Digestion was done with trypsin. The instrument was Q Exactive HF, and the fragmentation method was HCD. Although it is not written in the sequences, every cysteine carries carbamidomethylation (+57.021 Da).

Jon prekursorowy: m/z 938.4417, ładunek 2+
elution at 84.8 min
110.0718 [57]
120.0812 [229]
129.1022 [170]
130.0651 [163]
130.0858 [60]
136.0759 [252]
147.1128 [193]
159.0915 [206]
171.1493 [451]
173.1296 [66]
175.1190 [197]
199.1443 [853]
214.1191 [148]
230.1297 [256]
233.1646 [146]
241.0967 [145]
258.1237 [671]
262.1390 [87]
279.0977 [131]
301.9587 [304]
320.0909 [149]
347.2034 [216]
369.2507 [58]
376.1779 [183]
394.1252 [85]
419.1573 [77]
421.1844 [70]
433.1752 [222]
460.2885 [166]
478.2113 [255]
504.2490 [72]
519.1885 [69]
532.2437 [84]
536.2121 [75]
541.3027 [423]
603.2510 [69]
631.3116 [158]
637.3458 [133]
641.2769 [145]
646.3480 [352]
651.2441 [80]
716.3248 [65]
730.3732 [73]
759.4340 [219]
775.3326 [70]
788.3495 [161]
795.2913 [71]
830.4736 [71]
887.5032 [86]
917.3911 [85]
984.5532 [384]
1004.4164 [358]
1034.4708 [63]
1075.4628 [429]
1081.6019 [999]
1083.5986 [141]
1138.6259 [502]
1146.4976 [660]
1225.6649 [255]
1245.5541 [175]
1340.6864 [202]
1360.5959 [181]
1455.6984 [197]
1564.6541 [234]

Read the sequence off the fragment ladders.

The neutral mass calculated from the precursor m/z 938.4417 and charge 2+ is 1874.869 Da.

Stepping through the y ions from the C-terminus, beginning from water plus a proton (19.018):
y1 175.1190: +156.1012 = R
y3 347.2034: +172.0844 = a gap that could be A + T
y4 460.2885: +113.0851 = L/I
y? 646.3480: +186.0595 = a gap that could be W, or A + D, or E + G
y? 759.4340: +113.0860 = L/I
y? 830.4736: +71.0396 = A
y? 887.5032: +57.0296 = G
y? 984.5532: +97.0500 = P
y? 1081.6019: +97.0487 = P
y? 1138.6259: +57.0240 = G
y? 1225.6649: +87.0390 = S
y? 1340.6864: +115.0215 = D
y? 1455.6984: +115.0120 = D
Last y -> MH+ (whole peptide): 420.18 = a gap, left open

From a start of one proton (1.007), the b ions read from the N-terminal end:
b2 258.1237: +257.1164 = a gap that could be A + W, or E + Q
b3 421.1844: +163.0607 = Y
b4 536.2121: +115.0277 = D
b5 651.2441: +115.0320 = D
b7 795.2913: +144.0472 = a gap that could be G + S

The steps fix <gap 257.1164>YDDSGPPGAL<gap 186.0595>L<gap 172.0844>R, where a mass stands for residues that they leave open. Any L could be I.

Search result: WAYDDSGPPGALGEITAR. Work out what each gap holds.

- WA: calculated 257.116, observed 257.1164
- GE: calculated 186.064, observed 186.0595
- TA: calculated 172.085, observed 172.0844
Peptide mass: 1874.880 Da (calculated).

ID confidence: 90%
Annotation: Y immonium 136.08; W immonium 159.09; y1 175.12; a2 230.13; b2 258.12; internal-YD 279.10; y3 347.20; internal-YDD 394.13; b3 421.18; y4 460.29; b4 536.21; y11(2+) 541.30; y6 646.35; b5 651.24; y7 759.43; b7 795.29; y8 830.47; y9 887.50; y10 984.55; y11 1081.60; y12 1138.63; y13 1225.66; y14 1340.69; y15 1455.70